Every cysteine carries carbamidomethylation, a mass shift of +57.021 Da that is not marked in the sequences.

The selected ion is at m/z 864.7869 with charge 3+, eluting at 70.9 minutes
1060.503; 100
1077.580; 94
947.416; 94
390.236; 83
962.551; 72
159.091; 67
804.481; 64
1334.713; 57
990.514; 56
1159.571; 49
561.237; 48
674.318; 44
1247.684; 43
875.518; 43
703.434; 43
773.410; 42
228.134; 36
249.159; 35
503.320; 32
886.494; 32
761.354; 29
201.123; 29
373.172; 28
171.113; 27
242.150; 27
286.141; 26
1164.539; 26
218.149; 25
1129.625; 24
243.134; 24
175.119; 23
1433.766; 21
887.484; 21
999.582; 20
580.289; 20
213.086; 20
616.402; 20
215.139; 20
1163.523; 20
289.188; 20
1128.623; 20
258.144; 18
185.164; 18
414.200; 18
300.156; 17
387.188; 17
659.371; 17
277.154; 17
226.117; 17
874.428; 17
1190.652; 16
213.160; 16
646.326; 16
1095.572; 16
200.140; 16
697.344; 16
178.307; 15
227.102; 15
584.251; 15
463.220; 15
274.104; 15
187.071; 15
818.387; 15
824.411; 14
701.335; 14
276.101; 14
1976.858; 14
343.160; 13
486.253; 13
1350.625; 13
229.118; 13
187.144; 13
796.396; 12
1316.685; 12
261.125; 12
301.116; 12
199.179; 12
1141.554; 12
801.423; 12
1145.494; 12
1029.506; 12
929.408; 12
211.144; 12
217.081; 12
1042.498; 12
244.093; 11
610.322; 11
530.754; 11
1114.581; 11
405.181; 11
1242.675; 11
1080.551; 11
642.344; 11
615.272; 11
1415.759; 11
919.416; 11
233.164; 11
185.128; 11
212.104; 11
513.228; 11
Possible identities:
1. ADVQM[Oxidation]ISGELVVSGLDSATSLITAAK - 99%
Modifications: oxidation on M5
Theoretical neutral mass: 2591.3364 Da
Mass error: +1.0 ppm
Intensity explained: 64%
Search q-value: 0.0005
Precursor neutral mass: 2591.339 Da
Residues the ladder does not order: A1-D2, A25-K26
Peak identities: internal-GL (171.113); internal-LV-CO (185.164); b2 (187.071); internal-IT-CO (187.144); y2-H2O (200.140); y2-NH3 (201.123); internal-LV (213.160); internal-IT (215.139); y2 (218.149); internal-VQ (228.134); internal-LD (229.118); internal-EL (243.134); a3 (258.144); internal-M[Oxidation]I (261.125); internal-SGE (274.104); internal-QM[Oxidation] (276.101); b3 (286.141); y3 (289.188); internal-GEL (300.156); internal-DVQ (343.160); internal-SGLD (373.172); internal-ISGE (387.188); y4 (390.236); internal-M[Oxidation]ISG (405.181); b4 (414.200); y5 (503.320); b5 (561.237); b6-CH4SO (610.322); y6 (616.402); a6 (646.326); b6 (674.318); y7 (703.434); b7 (761.354); y8 (804.481); b8 (818.387); y9 (875.518); a9 (919.416); b9-H2O (929.408); b9 (947.416); y10 (962.551); b10-H2O (1042.498); b10 (1060.503); y11 (1077.580); b11-CH4SO (1095.572); b11-H2O (1141.554); b11 (1159.571); y12 (1190.652); y13 (1247.684); y14-H2O (1316.685); y14 (1334.713); y15-H2O (1415.759); y15 (1433.766)

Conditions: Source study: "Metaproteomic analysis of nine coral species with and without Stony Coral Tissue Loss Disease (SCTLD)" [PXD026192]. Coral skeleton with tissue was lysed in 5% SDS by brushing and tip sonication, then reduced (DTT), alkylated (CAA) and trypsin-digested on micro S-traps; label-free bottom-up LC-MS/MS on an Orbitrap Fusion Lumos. Protease: trypsin. The measurements were made on Orbitrap Fusion Lumos.